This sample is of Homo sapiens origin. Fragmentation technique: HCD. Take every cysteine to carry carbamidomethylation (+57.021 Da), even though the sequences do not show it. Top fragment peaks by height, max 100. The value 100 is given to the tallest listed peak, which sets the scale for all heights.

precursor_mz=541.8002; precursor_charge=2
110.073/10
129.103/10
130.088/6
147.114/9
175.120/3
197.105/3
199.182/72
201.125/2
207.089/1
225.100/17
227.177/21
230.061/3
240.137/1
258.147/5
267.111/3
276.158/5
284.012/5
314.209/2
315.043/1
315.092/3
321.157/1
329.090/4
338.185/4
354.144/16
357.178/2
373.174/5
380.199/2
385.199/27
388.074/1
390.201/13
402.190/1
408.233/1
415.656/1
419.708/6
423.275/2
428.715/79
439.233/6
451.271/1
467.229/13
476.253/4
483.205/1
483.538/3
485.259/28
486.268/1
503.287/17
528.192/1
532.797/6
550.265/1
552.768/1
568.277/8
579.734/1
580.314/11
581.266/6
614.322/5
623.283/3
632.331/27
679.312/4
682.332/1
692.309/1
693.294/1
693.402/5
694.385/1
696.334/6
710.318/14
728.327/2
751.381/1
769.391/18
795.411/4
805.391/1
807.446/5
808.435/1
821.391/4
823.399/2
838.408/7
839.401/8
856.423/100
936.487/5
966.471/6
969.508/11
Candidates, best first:
- IISHEINQ[Deamidated]K, probability 99%
Mass error: +8.4 ppm; Matched intensity: 84%; Bond coverage: 8 of 8; Species: Homo sapiens; Neutral mass: 1081.586 Da; Residues the ladder does not order: none
Fragment assignments:
110.073 → imm(H)
129.103 → y1-H2O+
130.088 → y1-NH3+
147.114 → y1+
197.105 → int SH-CO
199.182 → a2+
201.125 → int IS
207.089 → int SH-H2O
225.100 → int SH
227.177 → b2+
258.147 → y2-H2O+
267.111 → int HE
276.158 → y2+
314.209 → b3+
338.185 → int ISH
354.144 → int SHE
357.178 → int EIN
373.174 → y3-NH3+
380.199 → int HEI
385.199 → y6++
390.201 → y3+
419.708 → y7-H2O++
423.275 → a4+
428.715 → y7++
451.271 → b4+
467.229 → int ISHE
476.253 → y8-H2O++
485.259 → y8++
503.287 → y4+
532.797 → p-H2O++
580.314 → b5+
614.322 → y5-H2O+
632.331 → y5+
693.402 → b6+
751.381 → y6-H2O+
769.391 → y6+
807.446 → b7+
838.408 → y7-H2O+
839.401 → y7-NH3+
856.423 → y7+
936.487 → b8+
969.508 → y8+